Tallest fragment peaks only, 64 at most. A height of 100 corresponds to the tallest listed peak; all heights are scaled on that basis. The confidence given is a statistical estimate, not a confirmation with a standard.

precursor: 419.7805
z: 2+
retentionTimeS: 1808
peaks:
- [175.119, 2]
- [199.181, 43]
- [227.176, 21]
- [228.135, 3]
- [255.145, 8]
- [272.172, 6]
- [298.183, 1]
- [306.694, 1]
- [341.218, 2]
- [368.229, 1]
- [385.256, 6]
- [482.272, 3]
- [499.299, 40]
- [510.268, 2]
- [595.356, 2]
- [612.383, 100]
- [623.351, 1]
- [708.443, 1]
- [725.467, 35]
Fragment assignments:
mz,ion
175.119,y(1) +R
272.172,y(2) +P
385.256,y(3) +L
499.299,y(4) +N
612.383,y(5) +I
306.694,y(5)++
725.467,y(6) +L
227.176,b(2) +IL
255.145,y(2)-NH3
368.229,y(3)-NH3
482.272,y(4)-NH3
595.356,y(5)-NH3
298.183,y(5)-NH3++
708.443,y(6)-NH3
199.181,a(2)
228.135,internal IN
341.218,internal LIN
Possible peptides:
  ILINLPR [confident]
PTMs: none
Theoretical neutral mass: 837.5436 Da
Cleavages seen: 6 of 6
Protein's organism: Cellulophaga lytica
Precursor neutral mass: 837.546 Da

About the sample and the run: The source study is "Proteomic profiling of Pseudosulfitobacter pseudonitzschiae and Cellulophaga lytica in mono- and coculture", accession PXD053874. Species listed for the study: Cellulophaga lytica and Pseudosulfitobacter pseudonitzschiae. Conditions of this sample: material: cells from agar colonies; medium: RMAR agar (1.2% agar). Cleaved with trypsin. Which instrument and fragmentation? Orbitrap Exploris 480 and HCD.